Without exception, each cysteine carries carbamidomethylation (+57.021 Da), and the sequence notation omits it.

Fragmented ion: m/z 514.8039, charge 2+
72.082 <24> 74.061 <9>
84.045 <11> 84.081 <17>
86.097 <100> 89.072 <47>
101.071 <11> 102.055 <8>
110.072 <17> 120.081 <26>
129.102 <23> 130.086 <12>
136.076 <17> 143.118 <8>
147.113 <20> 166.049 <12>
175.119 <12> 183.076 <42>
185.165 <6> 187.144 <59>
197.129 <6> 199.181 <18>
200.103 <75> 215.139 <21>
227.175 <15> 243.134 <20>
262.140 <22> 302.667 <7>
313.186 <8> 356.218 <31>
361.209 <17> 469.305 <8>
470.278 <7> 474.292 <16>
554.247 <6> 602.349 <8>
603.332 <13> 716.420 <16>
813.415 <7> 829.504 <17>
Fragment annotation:
72.082 immonium V
84.045 immonium E-H2O
84.081 immonium K-NH3
86.097 immonium L/I
101.071 immonium Q
102.055 immonium E
129.102 y1-H2O
130.086 y1-NH3
147.113 y1
183.076 b2-NH3
199.181 internal-LL-CO
200.103 b2
215.139 internal-LE-CO
227.175 internal-LL
243.134 internal-LE
262.140 y2
313.186 b3
356.218 internal-LLE
361.209 y3
469.305 internal-LLEL
470.278 y8-H2O^2+
474.292 y4
603.332 y5
716.420 y6
829.504 y7
Ranking:
* AQLLELVDK	0.99
PTMs: none
Measured neutral mass: 1027.593 Da
Residues the ladder does not order: A1-Q2

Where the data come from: The biological source of the sample is Echinococcus multilocularis. Sample details: material: metacestode vesicle tissue; method: nanoLC C18, Q Exactive, data-dependent label-free. The peptides come from proteins digested with trypsin. Peptide fragmentation: HCD.